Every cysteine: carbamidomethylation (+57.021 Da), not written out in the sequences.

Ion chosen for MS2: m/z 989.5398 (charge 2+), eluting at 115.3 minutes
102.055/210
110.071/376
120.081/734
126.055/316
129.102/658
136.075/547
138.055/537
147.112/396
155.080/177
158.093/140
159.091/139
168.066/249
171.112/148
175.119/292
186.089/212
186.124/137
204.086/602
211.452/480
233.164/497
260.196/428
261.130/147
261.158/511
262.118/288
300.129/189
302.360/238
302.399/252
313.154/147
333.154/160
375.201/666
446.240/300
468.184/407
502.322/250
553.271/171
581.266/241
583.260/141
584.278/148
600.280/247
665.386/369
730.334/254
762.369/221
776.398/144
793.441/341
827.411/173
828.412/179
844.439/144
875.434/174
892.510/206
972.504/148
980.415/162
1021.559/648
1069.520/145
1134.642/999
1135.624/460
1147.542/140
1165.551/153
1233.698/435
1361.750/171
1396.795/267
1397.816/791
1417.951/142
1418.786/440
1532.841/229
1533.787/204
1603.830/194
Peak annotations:
y9 1134.642
F immonium 120.081
b3 375.201
y1-H2O 129.102
y8 1021.559
Y immonium 136.075
b2 261.158
a2 233.164
y12 1418.786
y10 1233.698
y2 260.196
y1 147.112
y5 665.386
y6 793.441
b4 446.240
int. FN 262.118
y4 502.322
b6-NH3 600.280
y13 1532.841
int. NA 186.089
E immonium 102.055
y7 892.510
int. NAN 300.129
b8-NH3 isotope 828.412
b8-NH3 827.411
y11 1361.750
int. FNA 333.154
b10-NH3 1069.520
b8 844.439
int. NA-CO 158.093
Ranking:
- IFNANGQVIEVQYEILK: near certain
Modifications: none; Elemental formula: C91H144N22O27; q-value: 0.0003; Order not fixed by the main ion series: I1-F2, E14-I15

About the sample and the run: The study's record names Mus musculus and Rattus norvegicus. Sample conditions: material: brain membrane fraction; treatment: none (input membranes); method: Q Exactive HF-X, HCD top25. The proteins had been digested by trypsin. The fragments were produced by HCD.